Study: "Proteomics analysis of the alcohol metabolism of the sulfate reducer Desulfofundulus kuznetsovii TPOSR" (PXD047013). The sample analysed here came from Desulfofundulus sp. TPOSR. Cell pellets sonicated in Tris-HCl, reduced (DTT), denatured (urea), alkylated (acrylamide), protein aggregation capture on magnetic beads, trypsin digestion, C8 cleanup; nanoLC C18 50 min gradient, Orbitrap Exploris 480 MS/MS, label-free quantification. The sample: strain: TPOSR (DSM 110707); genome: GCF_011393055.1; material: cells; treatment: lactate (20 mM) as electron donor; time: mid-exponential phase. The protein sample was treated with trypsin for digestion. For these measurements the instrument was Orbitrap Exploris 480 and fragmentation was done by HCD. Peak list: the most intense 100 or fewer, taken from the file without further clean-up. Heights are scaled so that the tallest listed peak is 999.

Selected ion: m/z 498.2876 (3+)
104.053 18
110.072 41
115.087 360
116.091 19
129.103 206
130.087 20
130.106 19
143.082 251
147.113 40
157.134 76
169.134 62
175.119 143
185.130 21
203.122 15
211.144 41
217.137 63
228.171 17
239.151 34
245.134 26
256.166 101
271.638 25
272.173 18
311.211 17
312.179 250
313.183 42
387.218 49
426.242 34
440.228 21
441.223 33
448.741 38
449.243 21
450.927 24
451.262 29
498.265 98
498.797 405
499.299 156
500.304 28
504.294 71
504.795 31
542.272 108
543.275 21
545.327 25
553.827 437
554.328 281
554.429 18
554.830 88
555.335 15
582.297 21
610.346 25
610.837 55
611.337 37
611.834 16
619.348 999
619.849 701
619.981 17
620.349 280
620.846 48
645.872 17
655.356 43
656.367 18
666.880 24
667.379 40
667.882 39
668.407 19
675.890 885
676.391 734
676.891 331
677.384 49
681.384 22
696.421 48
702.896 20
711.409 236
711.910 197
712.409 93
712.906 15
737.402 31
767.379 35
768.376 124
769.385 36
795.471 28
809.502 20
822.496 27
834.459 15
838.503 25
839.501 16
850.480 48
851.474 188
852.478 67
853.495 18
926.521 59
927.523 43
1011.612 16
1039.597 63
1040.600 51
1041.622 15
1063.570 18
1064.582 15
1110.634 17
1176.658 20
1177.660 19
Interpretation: AALMVRPVLTEHR
Estimated confidence: confident
Runners-up: none close
Mods: none
Mass error: +4.4 ppm
Matched intensity: 79%
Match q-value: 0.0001
Residues the ladder does not order: P7-V8
Peak assignments:
  104.05 M immonium
  110.07 H immonium
  115.09 a2
  116.09 a2 isotope
  143.08 b2
  157.13 int AL-CO
  175.12 y1
  185.13 int AL
  217.14 int LM-CO
  228.17 a3
  245.13 int LM
  256.17 b3
  271.64 y4 2+
  312.18 y2
  313.18 y2 isotope
  387.22 int MVR
  426.24 y7 2+
  441.22 y3
  450.93 y11 3+
  451.26 y11 3+ isotope
  500.30 int LMVR
  504.29 y8 2+
  504.80 y8 2+ isotope
  542.27 y4
  543.28 y4 isotope
  553.83 y9 2+
  554.33 y9 2+ isotope
  554.83 y9 2+ 2nd isotope
  555.34 y9 2+ 3rd isotope
  610.35 y10-H2O 2+
  610.84 y10-NH3 2+
  611.34 y10-NH3 2+ isotope
  611.83 y10-NH3 2+ 2nd isotope
  619.35 y10 2+
  619.85 y10 2+ isotope
  620.35 y10 2+ 2nd isotope
  620.85 y10 2+ 3rd isotope
  655.36 y5
  666.88 y11-H2O 2+
  667.38 y11-NH3 2+
  667.88 y11-NH3 2+ isotope
  675.89 y11 2+
  676.39 y11 2+ isotope
  676.89 y11 2+ 2nd isotope
  702.90 y12-NH3 2+
  711.41 y12 2+
  711.91 y12 2+ isotope
  712.41 y12 2+ 2nd isotope
  712.91 y12 2+ 3rd isotope
  737.40 y6-NH3
  834.46 y7-NH3
  838.50 b8
  839.50 b8 isotope
  851.47 y7
  852.48 y7 isotope